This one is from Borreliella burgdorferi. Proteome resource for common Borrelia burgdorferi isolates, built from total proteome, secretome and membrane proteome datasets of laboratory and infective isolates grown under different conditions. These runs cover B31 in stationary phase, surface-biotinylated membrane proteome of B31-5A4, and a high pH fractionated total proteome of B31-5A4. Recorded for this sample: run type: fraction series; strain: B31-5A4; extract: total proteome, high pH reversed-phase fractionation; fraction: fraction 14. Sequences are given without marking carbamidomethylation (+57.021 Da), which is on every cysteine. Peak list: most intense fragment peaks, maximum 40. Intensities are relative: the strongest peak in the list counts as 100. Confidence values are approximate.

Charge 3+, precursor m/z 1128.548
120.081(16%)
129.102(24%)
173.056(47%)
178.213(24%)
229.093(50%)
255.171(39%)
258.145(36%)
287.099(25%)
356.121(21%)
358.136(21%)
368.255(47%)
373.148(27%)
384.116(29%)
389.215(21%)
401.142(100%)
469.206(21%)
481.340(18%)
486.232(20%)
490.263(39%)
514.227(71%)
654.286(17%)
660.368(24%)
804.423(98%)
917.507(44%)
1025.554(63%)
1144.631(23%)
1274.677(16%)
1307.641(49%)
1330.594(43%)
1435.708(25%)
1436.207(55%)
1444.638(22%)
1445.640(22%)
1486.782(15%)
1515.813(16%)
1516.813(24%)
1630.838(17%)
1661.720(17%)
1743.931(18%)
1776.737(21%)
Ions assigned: none made
Sequences that fit: unknown
Measured neutral mass: 3382.622 Da